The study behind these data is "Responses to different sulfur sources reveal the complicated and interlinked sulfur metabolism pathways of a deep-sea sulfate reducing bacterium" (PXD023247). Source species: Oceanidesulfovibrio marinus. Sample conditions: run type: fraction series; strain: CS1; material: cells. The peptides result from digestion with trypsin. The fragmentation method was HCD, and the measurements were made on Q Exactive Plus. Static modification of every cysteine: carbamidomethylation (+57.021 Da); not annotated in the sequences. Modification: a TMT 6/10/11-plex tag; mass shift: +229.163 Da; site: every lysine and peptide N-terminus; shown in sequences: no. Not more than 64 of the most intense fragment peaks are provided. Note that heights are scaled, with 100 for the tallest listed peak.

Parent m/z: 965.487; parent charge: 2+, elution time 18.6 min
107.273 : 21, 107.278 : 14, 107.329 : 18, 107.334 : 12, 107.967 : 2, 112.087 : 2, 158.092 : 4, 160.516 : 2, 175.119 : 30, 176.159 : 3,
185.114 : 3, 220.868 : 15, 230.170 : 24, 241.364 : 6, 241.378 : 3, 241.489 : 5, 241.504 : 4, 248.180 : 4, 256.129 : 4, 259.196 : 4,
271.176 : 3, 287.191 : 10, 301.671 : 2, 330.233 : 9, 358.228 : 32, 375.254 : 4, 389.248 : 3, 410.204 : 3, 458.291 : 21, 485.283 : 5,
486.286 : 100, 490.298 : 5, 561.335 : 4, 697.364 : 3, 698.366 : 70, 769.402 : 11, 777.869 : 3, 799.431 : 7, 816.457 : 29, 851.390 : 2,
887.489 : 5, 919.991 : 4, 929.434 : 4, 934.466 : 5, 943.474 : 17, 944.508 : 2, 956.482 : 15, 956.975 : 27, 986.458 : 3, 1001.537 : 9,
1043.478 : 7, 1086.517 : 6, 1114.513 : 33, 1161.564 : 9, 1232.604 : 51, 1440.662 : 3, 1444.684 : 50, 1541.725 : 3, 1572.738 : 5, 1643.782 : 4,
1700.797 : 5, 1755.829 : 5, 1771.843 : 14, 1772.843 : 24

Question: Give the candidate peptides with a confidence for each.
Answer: GAQPDACGGAPGTATTLR - 99%

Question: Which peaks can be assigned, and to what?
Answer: 112.087 is imm(R-NH3) | 158.092 is y1-NH3 | 175.119 is y1 | 230.170 is whole tag | 256.129 is internal PGT | 259.196 is a1 | 271.176 is y2-NH3 | 287.191 is b1 | 330.233 is a2 | 358.228 is b2 | 389.248 is y3 | 458.291 is a3 | 486.286 is b3 | 490.298 is y4 | 561.335 is y5 | 698.366 is b5 | 769.402 is b6 | 777.869 is y16-H2O^2+ | 799.431 is y8-NH3 | 816.457 is y8 | 887.489 is y9 | 929.434 is b7 | 944.508 is y10 | 956.482 is parent-H2O^2+ | 956.975 is parent-NH3^2+ | 986.458 is b8 | 1001.537 is y11 | 1043.478 is b9 | 1086.517 is a10 | 1114.513 is b10 | 1161.564 is y12 | 1232.604 is y13 | 1440.662 is b14 | 1444.684 is y15 | 1541.725 is b15 | 1572.738 is y16 | 1643.782 is y17

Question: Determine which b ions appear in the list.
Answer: b1, b2, b3, b5, b6, b7, b8, b9, b10, b14 and b15.